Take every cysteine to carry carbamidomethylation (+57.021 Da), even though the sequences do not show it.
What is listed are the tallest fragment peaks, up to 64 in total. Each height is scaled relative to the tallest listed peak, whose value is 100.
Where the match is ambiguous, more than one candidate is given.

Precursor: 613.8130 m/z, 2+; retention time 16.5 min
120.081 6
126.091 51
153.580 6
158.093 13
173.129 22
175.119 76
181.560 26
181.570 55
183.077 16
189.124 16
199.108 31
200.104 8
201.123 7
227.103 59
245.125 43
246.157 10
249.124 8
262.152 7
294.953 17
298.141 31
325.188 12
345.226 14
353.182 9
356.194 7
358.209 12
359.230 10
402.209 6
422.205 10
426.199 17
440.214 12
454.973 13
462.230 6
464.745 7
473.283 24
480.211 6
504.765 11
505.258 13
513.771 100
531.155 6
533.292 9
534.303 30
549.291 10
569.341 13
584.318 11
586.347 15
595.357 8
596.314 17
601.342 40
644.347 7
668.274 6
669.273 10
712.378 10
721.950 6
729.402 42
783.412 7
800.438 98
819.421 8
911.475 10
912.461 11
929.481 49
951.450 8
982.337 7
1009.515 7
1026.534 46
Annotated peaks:
175.119  y1
345.226  y2
473.283  y3
601.342  y4
729.402  y5
800.438  y6
929.481  y7
1026.534  y8
513.771  y8++
549.291  y9++
298.141  b3
158.093  y1-NH3
584.318  y4-NH3
712.378  y5-NH3
783.412  y6-NH3
911.475  y7-H2O
912.461  y7-NH3
1009.515  y8-NH3
504.765  y8-H2O++
505.258  y8-NH3++
183.077  b2-H2O
480.211  b5-H2O
199.108  internal-PE-CO
200.104  internal-AQ
227.103  internal-PE
426.199  internal-PEAQ
126.091  K(ac)-NH3 immonium
Sequences that fit:
  [+42.0106]-SAPEAQQQK[+42.0106]R (confidence 99%)
Formula: C50H83N17O19; Calculated mass: 1225.6051 Da; Explained intensity: 63%; Bond coverage: 9 of 9; Stretches of unproven order: none

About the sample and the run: Sampled organism(s): Saccharomyces cerevisiae. Sample details: material: cells; medium: medium lacking leucine and uracil. Digest: trypsin. Data were collected with HCD fragmentation on Orbitrap Eclipse.